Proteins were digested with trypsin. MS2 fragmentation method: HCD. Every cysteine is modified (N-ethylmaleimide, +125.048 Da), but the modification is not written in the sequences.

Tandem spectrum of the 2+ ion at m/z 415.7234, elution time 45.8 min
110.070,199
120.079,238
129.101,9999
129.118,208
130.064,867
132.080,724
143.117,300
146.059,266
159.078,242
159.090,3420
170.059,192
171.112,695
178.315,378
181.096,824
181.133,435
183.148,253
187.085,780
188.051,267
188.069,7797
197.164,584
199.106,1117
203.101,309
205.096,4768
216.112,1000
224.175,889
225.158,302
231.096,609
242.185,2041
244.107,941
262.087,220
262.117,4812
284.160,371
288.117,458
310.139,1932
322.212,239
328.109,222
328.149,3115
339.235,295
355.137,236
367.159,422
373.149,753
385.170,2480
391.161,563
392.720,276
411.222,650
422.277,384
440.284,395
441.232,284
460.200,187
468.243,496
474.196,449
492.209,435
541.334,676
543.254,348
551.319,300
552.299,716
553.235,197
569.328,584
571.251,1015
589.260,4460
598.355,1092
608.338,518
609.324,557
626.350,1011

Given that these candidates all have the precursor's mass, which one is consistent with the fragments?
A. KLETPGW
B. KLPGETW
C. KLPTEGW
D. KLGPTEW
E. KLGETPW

C; KLPTEGW.

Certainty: confident
What each peak is: 159.090 Imm-W, 171.112 PT-CO internal, 181.096 PT-H2O internal, 187.085 y1-H2O, 199.106 PT internal, 203.101 TE-CO internal, 205.096 y1, 224.175 b2-H2O, 225.158 b2-NH3, 231.096 TE internal, 242.185 b2, 244.107 y2-H2O, 262.117 y2, 288.117 TEG internal, 310.139 PTE-H2O internal, 322.212 b3-NH3, 328.149 PTE internal, 339.235 b3, 373.149 y3-H2O, 385.170 PTEG internal, 391.161 y3, 422.277 b4-H2O, 440.284 b4, 441.232 LPTE internal, 474.196 y4-H2O, 492.209 y4, 541.334 a5, 551.319 b5-H2O, 552.299 b5-NH3, 569.328 b5, 571.251 y5-H2O, 589.260 y5, 598.355 a6, 608.338 b6-H2O, 609.324 b6-NH3, 626.350 b6